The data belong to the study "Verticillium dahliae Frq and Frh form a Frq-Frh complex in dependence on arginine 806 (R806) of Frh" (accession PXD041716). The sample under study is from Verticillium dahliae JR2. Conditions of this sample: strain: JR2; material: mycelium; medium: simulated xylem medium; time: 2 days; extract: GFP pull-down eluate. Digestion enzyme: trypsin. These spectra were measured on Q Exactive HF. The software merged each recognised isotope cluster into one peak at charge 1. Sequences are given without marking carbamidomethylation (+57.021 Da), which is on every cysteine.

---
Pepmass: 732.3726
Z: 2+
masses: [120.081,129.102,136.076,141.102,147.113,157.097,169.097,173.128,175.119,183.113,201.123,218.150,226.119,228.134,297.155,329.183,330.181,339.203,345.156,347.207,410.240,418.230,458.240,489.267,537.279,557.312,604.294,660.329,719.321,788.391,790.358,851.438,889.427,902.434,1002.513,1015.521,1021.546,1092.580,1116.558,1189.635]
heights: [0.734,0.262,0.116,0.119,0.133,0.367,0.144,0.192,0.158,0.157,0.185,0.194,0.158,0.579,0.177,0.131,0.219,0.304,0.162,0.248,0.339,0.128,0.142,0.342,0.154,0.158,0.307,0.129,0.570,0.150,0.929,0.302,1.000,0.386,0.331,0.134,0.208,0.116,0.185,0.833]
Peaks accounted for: y1 at 147.113 | y2 at 218.150 | y4 at 418.230 | y5 at 489.267 | y6 at 604.294 | y7 at 719.321 | y8 at 790.358 | y9 at 889.427 | y10 at 1002.513 | b2 at 157.097 | b3 at 228.134 | y2-NH3 at 201.123 | y3-H2O at 329.183 | b6-H2O at 557.312 | a2 at 129.102 | immonium F at 120.081
Sequence: VGAFSIVAN[+0.9840]DAAEAK (confidence 99%)
Modifications: deamidation on N9
Formula: C64H102N16O23
Mass error: +0.2 ppm
Neutral mass: 1462.731 Da